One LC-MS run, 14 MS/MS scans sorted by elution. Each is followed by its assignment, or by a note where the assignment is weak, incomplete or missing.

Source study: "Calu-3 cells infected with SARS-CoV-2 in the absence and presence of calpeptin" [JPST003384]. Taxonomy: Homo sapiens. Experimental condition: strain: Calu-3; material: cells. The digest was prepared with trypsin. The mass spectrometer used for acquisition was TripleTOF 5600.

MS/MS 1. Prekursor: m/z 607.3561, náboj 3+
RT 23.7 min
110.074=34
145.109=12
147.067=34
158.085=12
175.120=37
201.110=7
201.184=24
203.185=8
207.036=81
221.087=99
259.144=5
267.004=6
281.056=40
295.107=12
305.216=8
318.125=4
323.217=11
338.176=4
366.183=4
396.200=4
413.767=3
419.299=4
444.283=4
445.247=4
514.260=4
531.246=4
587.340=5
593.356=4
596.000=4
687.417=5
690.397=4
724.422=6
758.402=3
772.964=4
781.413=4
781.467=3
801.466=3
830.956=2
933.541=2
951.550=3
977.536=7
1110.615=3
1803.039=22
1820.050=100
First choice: [iTRAQ8plex]-RPERPVGPLTHTR (90%)
Molecular formula: C72[13C]7H134N27[15N]O21
What each peak is: 175.120 = y1+, 110.074 = imm. H, 305.216 = intact tag, 724.422 = y6+, 687.417 = b3+, 259.144 = y2-NH3+, 396.200 = y3-NH3+, 772.964 = b11++

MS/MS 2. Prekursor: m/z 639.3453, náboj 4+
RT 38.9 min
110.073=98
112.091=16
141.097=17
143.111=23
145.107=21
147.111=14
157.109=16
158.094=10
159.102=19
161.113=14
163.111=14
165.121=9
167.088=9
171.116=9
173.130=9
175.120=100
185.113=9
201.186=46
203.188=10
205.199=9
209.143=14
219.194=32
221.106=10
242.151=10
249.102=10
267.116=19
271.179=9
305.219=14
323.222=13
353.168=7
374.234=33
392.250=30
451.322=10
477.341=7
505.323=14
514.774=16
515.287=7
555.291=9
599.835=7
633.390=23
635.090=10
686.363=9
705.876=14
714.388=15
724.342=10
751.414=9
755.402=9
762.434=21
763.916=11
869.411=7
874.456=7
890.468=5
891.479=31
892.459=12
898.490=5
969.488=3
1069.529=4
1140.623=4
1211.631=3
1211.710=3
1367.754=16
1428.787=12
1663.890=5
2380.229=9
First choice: [iTRAQ8plex]-SLQEEHVAVAQLREEAERR (90%)
Molecular formula: C100[13C]7H180N35[15N]O36
What each peak is: 175.120 = y1+, 110.073 = imm. H, 891.479 = b5+, 392.250 = b1+, 633.390 = b3+, 762.434 = b4+, 157.109 = y1-H2O+, 514.774 = b6++, 714.388 = y12++, 505.323 = b2+, 705.876 = y12-NH3++, 763.916 = y13++, 635.090 = p-NH3++++, 158.094 = y1-NH3+, 242.151 = internal-LQ, 555.291 = b7-H2O++, 755.402 = y13-NH3++, 2380.229 = b18+, 477.341 = a2+, 874.456 = b5-NH3+, 1663.890 = y14+

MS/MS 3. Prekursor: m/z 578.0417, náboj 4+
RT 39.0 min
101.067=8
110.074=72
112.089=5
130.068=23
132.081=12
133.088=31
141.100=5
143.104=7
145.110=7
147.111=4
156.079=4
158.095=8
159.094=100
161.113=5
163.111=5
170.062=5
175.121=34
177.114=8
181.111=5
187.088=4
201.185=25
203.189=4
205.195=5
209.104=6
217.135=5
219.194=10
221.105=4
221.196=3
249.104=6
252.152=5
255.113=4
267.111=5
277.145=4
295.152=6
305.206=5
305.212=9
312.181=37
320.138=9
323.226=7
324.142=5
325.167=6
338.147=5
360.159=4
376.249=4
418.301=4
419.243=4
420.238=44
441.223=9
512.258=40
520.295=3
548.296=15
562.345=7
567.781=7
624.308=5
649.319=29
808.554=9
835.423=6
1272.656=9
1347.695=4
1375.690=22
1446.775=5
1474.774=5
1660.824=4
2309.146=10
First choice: [iTRAQ8plex]-DQWEDRIQVWHAEHR (99%)
Molecular formula: C95[13C]7H149N32[15N]O29
What each peak is: 159.094 = imm. W, 110.074 = imm. H, 420.238 = b1+, 512.258 = y4+, 312.181 = y2+, 175.121 = y1+, 649.319 = y5+, 1375.690 = b8+, 548.296 = b2+, 2309.146 = p+, 320.138 = internal-HAE-H2O, 305.212 = intact tag, 441.223 = y3+, 158.095 = y1-NH3+, 567.781 = b6++, 295.152 = y2-NH3+, 209.104 = internal-HA, 325.167 = y5++, 1474.774 = b9+, 112.089 = imm. R-NH3, 1446.775 = a9+, 338.147 = internal-HAE, 267.111 = internal-EH, 624.308 = b7++, 1347.695 = a8+, 1660.824 = b10+, 520.295 = a2+

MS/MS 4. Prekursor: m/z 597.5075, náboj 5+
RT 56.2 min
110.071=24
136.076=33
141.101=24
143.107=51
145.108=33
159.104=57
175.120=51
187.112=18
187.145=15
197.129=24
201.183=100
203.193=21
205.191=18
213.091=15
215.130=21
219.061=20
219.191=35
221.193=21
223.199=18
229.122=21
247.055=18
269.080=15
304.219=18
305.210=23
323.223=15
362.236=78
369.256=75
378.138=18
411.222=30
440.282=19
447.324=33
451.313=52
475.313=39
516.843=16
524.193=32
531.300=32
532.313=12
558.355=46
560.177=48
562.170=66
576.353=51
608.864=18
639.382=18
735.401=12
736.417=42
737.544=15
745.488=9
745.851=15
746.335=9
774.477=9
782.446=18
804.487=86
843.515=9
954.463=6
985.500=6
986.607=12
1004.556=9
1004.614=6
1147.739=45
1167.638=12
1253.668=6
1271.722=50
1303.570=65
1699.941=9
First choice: [iTRAQ8plex]-K[iTRAQ8plex]PVVDC[Methylthio]VVSVPC[Methylthio]FYTDAERR (90%)
Molecular formula: C116[13C]14H211N33[15N]2O36S4
What each peak is: 369.256 = b1++, 1303.570 = y10+, 175.120 = y1+, 1147.739 = b5+, 136.076 = imm. Y, 531.300 = y4+, 782.446 = b9-H2O++

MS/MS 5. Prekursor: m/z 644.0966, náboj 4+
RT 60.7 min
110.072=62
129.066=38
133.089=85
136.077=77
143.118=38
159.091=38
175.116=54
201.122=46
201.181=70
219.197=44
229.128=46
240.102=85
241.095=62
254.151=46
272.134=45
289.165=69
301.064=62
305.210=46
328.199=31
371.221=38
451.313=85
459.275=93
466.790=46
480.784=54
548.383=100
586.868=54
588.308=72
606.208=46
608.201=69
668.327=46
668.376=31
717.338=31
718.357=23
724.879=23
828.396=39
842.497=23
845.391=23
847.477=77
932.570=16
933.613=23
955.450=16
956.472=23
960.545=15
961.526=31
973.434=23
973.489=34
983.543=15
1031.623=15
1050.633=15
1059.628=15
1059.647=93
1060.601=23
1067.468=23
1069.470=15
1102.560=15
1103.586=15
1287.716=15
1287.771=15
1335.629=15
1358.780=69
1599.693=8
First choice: [iTRAQ8plex]-RTPMGIVLDALEQQEEGINR (99%)
Molecular formula: C102[13C]7H185N32[15N]O36S
What each peak is: 459.275 = y4+, 847.477 = b5+, 588.308 = y5+, 289.165 = y2+, 1358.780 = b10+, 175.116 = y1+, 480.784 = b6++, 586.868 = b8++, 305.210 = intact tag, 272.134 = y2-NH3+, 828.396 = y7-NH3+, 973.489 = y8+, 932.570 = a6+, 955.450 = y8-H2O+, 960.545 = b6+, 1059.628 = b7+, 1287.716 = b9+

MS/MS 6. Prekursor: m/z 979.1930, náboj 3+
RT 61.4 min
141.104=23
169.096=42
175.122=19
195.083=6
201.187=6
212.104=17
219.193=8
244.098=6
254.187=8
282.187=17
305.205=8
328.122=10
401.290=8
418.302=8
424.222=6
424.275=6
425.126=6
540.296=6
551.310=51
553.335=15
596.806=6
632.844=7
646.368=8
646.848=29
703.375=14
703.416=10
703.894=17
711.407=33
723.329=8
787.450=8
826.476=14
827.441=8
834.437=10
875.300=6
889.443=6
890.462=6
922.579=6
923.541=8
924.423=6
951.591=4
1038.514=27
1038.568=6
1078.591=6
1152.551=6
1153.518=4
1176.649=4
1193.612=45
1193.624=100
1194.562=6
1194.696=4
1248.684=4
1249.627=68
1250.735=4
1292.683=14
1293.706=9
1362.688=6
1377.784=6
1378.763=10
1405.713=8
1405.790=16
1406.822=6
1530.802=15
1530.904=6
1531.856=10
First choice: [iTRAQ8plex]-FRENVQDVLPALPNPDDYFLLR (90%)
Molecular formula: C128[13C]7H207N34[15N]O38
What each peak is: 1193.624 = b7+, 1249.627 = y10+, 711.407 = y5+, 646.848 = b8++, 1038.514 = y8+, 1405.790 = b9+, 1530.802 = y13+, 1292.683 = b8+, 834.437 = b4-NH3+, 401.290 = y3+, 787.450 = b11++, 424.222 = internal-YFL, 1078.591 = b6+, 1152.551 = y9+, 1362.688 = y11+, 1377.784 = a9+

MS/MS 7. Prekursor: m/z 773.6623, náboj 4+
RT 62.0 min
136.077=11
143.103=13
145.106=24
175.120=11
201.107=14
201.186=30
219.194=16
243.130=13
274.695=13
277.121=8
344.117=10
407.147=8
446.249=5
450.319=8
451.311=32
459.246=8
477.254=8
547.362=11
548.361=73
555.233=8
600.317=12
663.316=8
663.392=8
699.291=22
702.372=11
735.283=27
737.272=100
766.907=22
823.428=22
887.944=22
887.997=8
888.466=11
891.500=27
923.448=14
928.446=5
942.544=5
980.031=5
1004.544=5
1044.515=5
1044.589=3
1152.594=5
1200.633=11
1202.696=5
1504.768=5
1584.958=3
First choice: [iTRAQ8plex]-IREYFGEFGEIEAIELPMDPK[iTRAQ8plex] (99%)
Molecular formula: C128[13C]14H219N31[15N]2O41S
What each peak is: 548.361 = y2+, 451.311 = y1+, 891.500 = y5+, 887.944 = b12++, 823.428 = b11++, 923.448 = b13++, 600.317 = b7++, 136.077 = imm. Y, 702.372 = b9++, 663.392 = y3+, 446.249 = y5++, 980.031 = b14++, 1044.515 = b15++

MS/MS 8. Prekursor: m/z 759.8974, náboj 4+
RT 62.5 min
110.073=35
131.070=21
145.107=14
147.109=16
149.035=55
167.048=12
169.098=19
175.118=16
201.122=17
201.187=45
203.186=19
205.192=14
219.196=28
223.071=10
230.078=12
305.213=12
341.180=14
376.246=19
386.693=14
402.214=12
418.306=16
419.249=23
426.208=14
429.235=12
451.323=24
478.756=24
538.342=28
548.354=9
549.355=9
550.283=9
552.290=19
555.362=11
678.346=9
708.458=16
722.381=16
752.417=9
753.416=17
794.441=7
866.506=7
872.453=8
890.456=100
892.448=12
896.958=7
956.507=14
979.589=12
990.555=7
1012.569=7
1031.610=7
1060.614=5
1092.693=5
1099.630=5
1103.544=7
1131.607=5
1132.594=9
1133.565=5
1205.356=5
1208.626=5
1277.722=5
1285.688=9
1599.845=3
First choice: [iTRAQ8plex]-HSQDLAFLSM[Oxidation]LNDIAAVPATAMPFR (90%)
Molecular formula: C128[13C]7H214N35[15N]O39S2
What each peak is: 890.456 = y8+, 110.073 = imm. H, 478.756 = b6++, 552.290 = b7++, 175.118 = y1+, 956.507 = b6+, 341.180 = internal-PATA, 386.693 = b4++, 305.213 = intact tag, 402.214 = y3-NH3+, 550.283 = y4+, 1285.688 = b9-H2O+, 872.453 = y8-H2O+, 896.958 = b13++, 1131.607 = y11+, 1208.626 = b20++

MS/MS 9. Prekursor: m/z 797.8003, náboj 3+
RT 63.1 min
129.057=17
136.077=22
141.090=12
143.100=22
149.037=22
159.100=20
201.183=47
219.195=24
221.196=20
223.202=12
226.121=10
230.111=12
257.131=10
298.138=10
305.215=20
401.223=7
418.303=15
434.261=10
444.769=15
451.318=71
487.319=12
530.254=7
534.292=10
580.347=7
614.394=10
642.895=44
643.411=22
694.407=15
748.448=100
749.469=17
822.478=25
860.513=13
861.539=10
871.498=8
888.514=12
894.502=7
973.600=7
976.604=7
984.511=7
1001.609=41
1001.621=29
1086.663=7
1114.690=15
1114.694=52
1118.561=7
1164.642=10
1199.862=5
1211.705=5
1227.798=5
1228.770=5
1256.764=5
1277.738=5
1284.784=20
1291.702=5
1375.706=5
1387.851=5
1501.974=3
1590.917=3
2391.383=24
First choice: [iTRAQ8plex]-NRELAILLGMLDPAEK[iTRAQ8plex] (90%)
Molecular formula: C92[13C]14H183N27[15N]2O30S
What each peak is: 748.448 = y4+, 451.318 = y1+, 642.895 = b9++, 1001.609 = b6+, 822.478 = b12++, 2391.383 = p+, 305.215 = intact tag, 1284.784 = b9+, 1114.690 = b7+, 444.769 = b5++, 888.514 = b5+, 298.138 = internal-PAE, 614.394 = b8++, 1164.642 = y8+, 871.498 = b5-NH3+

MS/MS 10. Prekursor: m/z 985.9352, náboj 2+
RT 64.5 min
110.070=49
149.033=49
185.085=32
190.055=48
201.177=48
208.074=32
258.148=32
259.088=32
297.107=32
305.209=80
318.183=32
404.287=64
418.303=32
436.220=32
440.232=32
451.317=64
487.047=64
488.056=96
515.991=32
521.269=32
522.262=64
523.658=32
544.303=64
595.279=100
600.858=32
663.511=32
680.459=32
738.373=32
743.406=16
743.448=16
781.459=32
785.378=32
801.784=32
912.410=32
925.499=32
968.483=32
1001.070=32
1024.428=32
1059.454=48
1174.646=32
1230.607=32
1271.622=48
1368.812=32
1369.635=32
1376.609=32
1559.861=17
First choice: [iTRAQ8plex]-MC[Methylthio]DLVSDFDGFSER (60%)
What each peak is: 595.279 = y5+, 1059.454 = y9+, 1376.609 = b9+

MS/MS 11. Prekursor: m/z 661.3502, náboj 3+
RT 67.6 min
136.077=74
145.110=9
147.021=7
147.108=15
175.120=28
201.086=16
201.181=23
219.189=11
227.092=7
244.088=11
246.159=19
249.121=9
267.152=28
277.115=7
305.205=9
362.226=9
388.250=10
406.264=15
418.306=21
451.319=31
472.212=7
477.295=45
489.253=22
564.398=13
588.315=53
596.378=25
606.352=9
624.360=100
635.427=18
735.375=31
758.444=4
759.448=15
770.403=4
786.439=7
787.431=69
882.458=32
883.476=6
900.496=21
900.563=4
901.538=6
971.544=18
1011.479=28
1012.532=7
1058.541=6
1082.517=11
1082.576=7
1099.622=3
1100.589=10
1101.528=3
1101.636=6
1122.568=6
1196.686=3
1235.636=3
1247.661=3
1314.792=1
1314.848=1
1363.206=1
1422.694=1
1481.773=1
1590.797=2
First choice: [iTRAQ8plex]-TAFYLAEFFVNEAR (99%)
Molecular formula: C87[13C]7H136N21[15N]O25
What each peak is: 624.360 = b3+, 136.077 = imm. Y, 787.431 = b4+, 588.315 = y5+, 477.295 = b2+, 882.458 = y7+, 735.375 = y6+, 1011.479 = y8+, 175.120 = y1+, 596.378 = a3+, 900.496 = b5+, 246.159 = y2+, 971.544 = b6+, 201.086 = internal-AE, 406.264 = b1+, 1082.517 = y9+, 1100.589 = b7+, 249.121 = internal-EF-CO, 606.352 = b3-H2O+, 472.212 = y4-NH3+, 277.115 = internal-EF, 1082.576 = b7-H2O+, 1247.661 = b8+, 1590.797 = b11-NH3+

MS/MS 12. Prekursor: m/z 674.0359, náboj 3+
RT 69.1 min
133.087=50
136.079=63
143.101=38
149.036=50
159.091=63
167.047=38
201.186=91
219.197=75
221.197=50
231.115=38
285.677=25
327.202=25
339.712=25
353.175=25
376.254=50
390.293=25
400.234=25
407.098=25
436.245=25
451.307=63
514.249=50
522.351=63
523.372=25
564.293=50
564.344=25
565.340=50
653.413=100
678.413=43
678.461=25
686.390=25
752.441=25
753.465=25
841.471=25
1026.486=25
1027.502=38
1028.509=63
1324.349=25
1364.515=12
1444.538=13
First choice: [iTRAQ8plex]-M[Oxidation]LLC[Methylthio]EAVAAVMAK[iTRAQ8plex] (90%)
Molecular formula: C73[13C]14H154N20[15N]2O23S4
What each peak is: 522.351 = y2+, 565.340 = b2+, 678.413 = b3+, 1027.502 = b6+, 327.202 = y3++

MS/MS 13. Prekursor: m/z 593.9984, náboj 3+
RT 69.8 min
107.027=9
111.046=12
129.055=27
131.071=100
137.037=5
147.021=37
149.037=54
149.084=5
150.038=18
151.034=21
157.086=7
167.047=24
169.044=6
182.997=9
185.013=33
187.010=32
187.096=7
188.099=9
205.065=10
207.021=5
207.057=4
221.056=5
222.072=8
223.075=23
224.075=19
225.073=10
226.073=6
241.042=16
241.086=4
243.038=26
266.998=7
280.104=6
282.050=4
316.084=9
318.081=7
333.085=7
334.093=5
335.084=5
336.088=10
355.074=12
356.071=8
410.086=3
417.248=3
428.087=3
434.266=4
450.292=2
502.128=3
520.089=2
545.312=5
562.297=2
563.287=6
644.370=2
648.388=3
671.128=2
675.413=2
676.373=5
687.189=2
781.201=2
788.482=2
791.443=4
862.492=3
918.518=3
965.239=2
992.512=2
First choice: [iTRAQ8plex]-EEIIEAFVQELR (90%)
Molecular formula: C73[13C]7H130N19[15N]O25
What each peak is: 563.287 = b2+, 676.373 = b3+, 545.312 = y4+, 791.443 = y6+, 918.518 = b5+, 862.492 = y7+, 417.248 = y3+, 648.388 = a3+, 644.370 = y5+

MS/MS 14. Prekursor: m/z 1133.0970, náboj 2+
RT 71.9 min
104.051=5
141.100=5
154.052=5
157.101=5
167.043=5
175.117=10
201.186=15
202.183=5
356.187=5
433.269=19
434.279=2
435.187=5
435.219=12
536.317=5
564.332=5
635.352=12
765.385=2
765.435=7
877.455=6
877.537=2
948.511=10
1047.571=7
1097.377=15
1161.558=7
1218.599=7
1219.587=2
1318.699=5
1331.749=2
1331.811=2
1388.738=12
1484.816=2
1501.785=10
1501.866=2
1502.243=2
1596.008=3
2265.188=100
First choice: [iTRAQ8plex]-QMAEIAVNAVLTVADMER (90%)
Molecular formula: C89[13C]7H165N26[15N]O31S2
What each peak is: 2265.188 = p+, 433.269 = b1+, 635.352 = b3+, 1388.738 = y13+, 175.117 = y1+, 948.511 = b6+, 1501.785 = y14+, 1047.571 = b7+, 1218.599 = y11+, 877.455 = b5+, 104.051 = imm. M, 536.317 = a2+, 1331.749 = b10+